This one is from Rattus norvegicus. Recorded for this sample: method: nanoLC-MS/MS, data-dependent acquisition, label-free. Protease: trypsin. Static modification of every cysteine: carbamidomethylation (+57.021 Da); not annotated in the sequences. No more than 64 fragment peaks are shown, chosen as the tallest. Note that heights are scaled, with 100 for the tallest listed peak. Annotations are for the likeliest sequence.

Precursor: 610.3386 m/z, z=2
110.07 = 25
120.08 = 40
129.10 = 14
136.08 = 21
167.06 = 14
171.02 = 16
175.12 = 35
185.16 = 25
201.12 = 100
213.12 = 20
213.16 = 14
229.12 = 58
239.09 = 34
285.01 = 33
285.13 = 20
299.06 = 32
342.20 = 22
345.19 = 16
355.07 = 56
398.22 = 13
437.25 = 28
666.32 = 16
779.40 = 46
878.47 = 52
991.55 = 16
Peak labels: imm(Y) at 136.08, y1 at 175.12, int(IV-CO) at 185.16, a2 at 201.12, int(IV) at 213.16, b2 at 229.12, b3 at 342.20, y3 at 437.25, y5 at 666.32, y6 at 779.40, y7 at 878.47, y8 at 991.55
Suggested sequence: DLIVLNDVYR
Estimated probability: 0.99
Modified residues: none
Calculated mass: 1218.6608 Da
Bond coverage: 6 of 9
Species: Rattus norvegicus
Observed mass: 1218.663 Da
Residues whose order the peaks leave open: D1-L2, N6-D7, V8-Y9